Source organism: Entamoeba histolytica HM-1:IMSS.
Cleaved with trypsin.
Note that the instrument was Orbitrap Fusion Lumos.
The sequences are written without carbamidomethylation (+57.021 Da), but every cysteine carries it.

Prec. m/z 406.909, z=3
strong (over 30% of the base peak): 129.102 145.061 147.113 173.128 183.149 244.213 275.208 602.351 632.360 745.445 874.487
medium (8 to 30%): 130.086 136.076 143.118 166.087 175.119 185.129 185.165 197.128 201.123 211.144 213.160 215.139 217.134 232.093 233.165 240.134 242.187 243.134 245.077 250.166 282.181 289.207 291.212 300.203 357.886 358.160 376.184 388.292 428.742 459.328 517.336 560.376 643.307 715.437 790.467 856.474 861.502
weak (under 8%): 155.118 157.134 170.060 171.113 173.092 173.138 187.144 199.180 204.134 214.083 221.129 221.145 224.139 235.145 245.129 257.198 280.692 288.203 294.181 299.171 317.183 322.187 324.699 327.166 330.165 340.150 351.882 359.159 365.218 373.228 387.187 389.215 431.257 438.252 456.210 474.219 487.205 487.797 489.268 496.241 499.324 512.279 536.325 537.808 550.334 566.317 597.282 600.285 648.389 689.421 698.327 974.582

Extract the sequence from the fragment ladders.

A precursor at m/z 406.909 with charge 3+ means a neutral mass of 1217.705 Da.

y ions, from the C-terminus, starting at water plus a proton (19.018):
y1 147.113: +128.095 = K
y2 275.208: +128.095 = K
y3 388.292: +113.084 = L/I
y4 459.328: +71.036 = A
y5 560.376: +101.048 = T
y6 689.421: +129.045 = E
y7 790.467: +101.046 = T
y8 861.502: +71.035 = A
y9 974.582: +113.080 = L/I
MH+ - last y ion: 244.13 = maybe F + P, or L/I + M; order not shown

That gives [gap 244.13]LATETALKK; these steps do not settle the rest. Leu and Ile weigh the same, so both are written L.

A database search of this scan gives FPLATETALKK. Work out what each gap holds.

Gap 244.13 -> FP (244.121)
Total: 1217.702 Da calculated, 1217.705 Da from the precursor.

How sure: 0.99
Ion assignments: 147.113 [y1 +K], 275.208 [y2 +K], 388.292 [y3 +L], 459.328 [y4 +A], 560.376 [y5 +T], 280.692 [y5^2], 689.421 [y6 +E], 790.467 [y7 +T], 861.502 [y8 +A], 431.257 [y8^2], 974.582 [y9 +L], 487.797 [y9^2], 536.325 [y10^2 +P], 357.886 [y10^3], 245.129 [b2 +FP], 129.102 [y1-18], 130.086 [y1-17], 257.198 [y2-18], 217.134 [a2]
Further peaks fit a co-eluting peptide: SGSLELDELKK (3+, m/z 406.89): 145.061 [b2], 232.093 [b3], 474.219 [b5], 517.336 [y4], 632.360 [y5], 745.445 [y6], 874.487 [y7]